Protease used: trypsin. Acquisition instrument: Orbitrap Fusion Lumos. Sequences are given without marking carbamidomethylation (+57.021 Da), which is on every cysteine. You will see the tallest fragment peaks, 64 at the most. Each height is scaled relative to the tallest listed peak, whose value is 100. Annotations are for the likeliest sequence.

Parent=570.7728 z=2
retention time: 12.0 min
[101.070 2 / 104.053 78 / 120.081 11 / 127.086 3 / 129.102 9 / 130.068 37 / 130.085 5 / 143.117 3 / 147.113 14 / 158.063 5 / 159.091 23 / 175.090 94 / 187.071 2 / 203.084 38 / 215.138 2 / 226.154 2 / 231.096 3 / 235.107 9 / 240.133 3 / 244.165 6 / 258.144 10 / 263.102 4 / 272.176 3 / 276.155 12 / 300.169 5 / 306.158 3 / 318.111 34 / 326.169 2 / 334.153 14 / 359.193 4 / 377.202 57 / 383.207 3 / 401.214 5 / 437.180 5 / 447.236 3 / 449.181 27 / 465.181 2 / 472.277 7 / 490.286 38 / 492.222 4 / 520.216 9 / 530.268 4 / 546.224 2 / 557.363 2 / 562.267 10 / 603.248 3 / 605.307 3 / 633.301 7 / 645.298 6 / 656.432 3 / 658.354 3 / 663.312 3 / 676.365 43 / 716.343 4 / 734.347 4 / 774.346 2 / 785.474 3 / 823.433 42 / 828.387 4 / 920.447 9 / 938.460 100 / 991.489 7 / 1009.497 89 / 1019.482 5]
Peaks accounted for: 147.113: y1 +K; 276.155: y2 +E; 377.202: y3 +T; 490.286: y4 +L; 676.365: y5 +W; 823.433: y6 +F; 938.460: y7 +D; 1009.497: y8 +A; 203.084: b2 +MA; 318.111: b3 +D; 465.181: b4 +F; 129.102: y1-H2O; 130.085: y1-NH3; 258.144: y2-H2O; 359.193: y3-H2O; 472.277: y4-H2O; 658.354: y5-H2O; 920.447: y7-H2O; 991.489: y8-H2O; 175.090: a2; 187.071: int AD; 215.138: int LT; 231.096: int TE; 235.107: int DF-CO; 263.102: int DF; 272.176: int WL-CO; 300.169: int WL; 306.158: int FW-CO; 334.153: int FW; 447.236: int FWL; 449.181: int DFW; 520.216: int ADFW; 562.267: int DFWL; 104.053: immonium M; 120.081: immonium F; 159.091: immonium W
Proposed peptide: MADFWLTEK
Chance of being right: 99%
Mods: none
Molecular formula: C53H77N11O15S
Calculated monoisotopic mass: 1139.5321 Da
Precursor error: -1.0 ppm
Backbone bonds with an ion: 8 of 8
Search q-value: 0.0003
Neutral mass: 1139.531 Da
Residues the ladder does not order: none